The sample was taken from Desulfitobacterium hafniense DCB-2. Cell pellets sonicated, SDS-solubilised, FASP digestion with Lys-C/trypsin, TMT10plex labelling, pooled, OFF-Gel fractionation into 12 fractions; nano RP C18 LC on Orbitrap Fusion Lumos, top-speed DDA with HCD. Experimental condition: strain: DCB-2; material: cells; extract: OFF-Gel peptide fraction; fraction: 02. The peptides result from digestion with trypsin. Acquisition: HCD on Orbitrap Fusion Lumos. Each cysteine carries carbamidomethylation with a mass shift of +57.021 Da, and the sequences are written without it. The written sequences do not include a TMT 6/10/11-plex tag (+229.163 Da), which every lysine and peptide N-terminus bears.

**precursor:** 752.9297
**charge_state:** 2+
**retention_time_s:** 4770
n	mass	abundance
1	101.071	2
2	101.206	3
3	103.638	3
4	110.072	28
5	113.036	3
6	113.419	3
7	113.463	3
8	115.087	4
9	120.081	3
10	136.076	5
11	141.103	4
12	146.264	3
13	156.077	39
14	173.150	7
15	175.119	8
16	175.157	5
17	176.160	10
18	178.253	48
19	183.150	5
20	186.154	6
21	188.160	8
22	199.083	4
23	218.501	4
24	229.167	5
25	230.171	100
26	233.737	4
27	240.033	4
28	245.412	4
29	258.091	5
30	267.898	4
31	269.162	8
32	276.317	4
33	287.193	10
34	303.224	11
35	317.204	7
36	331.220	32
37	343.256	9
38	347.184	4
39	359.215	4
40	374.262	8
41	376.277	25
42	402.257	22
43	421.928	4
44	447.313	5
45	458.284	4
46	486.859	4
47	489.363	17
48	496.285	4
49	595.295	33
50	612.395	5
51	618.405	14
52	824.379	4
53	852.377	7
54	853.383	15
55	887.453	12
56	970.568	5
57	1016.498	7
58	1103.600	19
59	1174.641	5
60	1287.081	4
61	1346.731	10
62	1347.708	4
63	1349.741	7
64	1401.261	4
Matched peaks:
m/z 376.277: y(1) +K
m/z 489.363: y(2) +L
m/z 618.405: y(3) +E
m/z 1103.600: y(7)
m/z 1174.641: y(8) +A
m/z 331.220: b(1) +T
m/z 402.257: b(2) +A
m/z 612.395: b(4) +PL
m/z 887.453: b(6) +CD
m/z 1016.498: b(7) +E
m/z 303.224: a(1)
m/z 374.262: a(2)
m/z 230.171: intact tag
Rank 1: TAPLCDELK (prob. 0.99)
Calculated monoisotopic mass: 1503.8373 Da
Precursor error: +5.0 ppm
Intensity explained: 41%
Backbone bonds with an ion: 6 of 8
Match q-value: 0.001
Protein: Glycerol kinase (glpK, B8FXS7)
Position in protein: 107-115
Residues whose order the peaks leave open: P3-L4, C5-D6